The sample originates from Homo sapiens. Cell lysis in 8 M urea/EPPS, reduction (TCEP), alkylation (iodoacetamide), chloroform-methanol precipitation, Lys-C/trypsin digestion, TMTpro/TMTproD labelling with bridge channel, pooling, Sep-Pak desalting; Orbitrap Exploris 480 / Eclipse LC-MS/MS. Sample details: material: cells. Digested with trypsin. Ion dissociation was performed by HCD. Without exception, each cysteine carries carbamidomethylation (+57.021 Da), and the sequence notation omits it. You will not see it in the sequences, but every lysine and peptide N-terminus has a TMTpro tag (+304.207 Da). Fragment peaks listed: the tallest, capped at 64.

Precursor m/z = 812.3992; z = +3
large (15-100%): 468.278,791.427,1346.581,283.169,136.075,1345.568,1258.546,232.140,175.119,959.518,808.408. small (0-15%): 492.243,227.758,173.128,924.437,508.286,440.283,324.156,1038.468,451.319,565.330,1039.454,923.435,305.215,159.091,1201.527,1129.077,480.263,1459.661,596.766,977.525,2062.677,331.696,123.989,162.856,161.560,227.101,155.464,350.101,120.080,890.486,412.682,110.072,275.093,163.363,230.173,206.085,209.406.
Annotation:
175.12	y1 +R
232.14	y2 +G
508.29	y4 +YL
808.41	y6 +NW
923.44	y7 +D
1038.47	y8 +D
1201.53	y9 +Y
1258.55	y10 +G
1345.57	y11 +S
468.28	b1 +Y
565.33	b2 +P
791.43	b4 +PE
890.49	b5 +V
977.53	b6 +S
959.52	b6-H2O
440.28	a1
227.10	int PE
324.16	int PPE
136.08	imm(Y)
159.09	imm(W)
305.22	cleaved tag
1346.58	y11 13C
Best candidate: YPPEVSISGYDDNWYLGR (confidence 99%)
Formula: C106[13C]7H160N24[15N]2O34
Monoisotopic mass: 2434.1766 Da
Mass error: -0.3 ppm
Bond coverage: 14 of 17
Species: Homo sapiens